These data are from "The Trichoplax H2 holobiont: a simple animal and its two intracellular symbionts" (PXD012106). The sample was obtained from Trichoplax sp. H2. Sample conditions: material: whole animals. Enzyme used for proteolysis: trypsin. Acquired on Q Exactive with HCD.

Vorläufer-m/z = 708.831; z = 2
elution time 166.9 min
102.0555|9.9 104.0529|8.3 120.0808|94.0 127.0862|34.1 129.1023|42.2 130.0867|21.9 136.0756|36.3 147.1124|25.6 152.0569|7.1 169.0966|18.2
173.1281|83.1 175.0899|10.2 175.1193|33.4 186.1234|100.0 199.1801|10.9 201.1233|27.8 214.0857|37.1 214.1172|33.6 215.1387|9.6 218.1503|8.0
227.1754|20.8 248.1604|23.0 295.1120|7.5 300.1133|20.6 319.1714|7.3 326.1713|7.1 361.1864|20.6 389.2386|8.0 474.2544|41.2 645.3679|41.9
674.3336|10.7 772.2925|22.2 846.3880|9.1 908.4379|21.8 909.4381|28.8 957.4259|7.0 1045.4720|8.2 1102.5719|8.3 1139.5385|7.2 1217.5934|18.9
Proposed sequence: C[+39.9949]REEVDNVLGSR
Chance of being right: 40%
Runners-up: NVFM[+15.9949]GYLNNEAK isolated at M+1 (5%); other (55%)
Peak annotations (best match): 175.1193 [y1] | 319.1714 [y3] | 645.3679 [y6] | 300.1133 [b2] | 772.2925 [b6] | 102.0555 [Imm-E]